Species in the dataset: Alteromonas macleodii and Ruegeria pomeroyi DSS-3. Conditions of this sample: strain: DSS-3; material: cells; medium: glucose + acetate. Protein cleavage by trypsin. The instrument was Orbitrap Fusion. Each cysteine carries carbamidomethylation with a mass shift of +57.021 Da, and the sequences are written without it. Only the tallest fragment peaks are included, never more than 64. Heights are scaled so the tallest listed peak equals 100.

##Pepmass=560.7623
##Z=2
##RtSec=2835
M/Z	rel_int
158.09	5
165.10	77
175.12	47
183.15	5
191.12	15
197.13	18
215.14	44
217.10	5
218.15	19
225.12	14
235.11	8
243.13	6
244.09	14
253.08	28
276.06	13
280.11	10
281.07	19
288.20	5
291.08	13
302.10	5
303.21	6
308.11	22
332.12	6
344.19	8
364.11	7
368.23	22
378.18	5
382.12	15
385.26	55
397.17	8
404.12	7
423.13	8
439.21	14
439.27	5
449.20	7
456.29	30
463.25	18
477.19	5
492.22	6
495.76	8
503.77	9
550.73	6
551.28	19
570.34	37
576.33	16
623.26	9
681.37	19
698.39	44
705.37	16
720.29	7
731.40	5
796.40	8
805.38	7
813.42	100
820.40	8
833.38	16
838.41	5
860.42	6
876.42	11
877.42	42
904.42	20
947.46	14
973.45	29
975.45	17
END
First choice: FCDQNAPLR
Confidence in the match: 99%
Other contenders: -
Modified residues: only the fixed ones; Formula: C47H73N15O15S; Calculated mass: 1119.5131 Da; Precursor mass error: -2.7 ppm; Share of listed intensity explained: 44%; Cleavages seen: 8 of 8; Neutral mass: 1119.510 Da; Order taken from the database: none
Explained peaks:
158.09  y1-17
175.12  y1
244.09  DQ internal
276.06  CD internal
280.11  a2
288.20  y2
308.11  b2
368.23  y3-17
385.26  y3
404.12  CDQ internal
423.13  b3
439.27  y4-17
456.29  y4
570.34  y5
681.37  y6-17
698.39  y6
796.40  y7-17
813.42  y7
973.45  y8
Probably mixed in: ELGDELCKR [z=2] - b2 243.13, y2 303.21, y3 463.25, y4 576.33, y5 705.37, y6 820.40, y7 877.42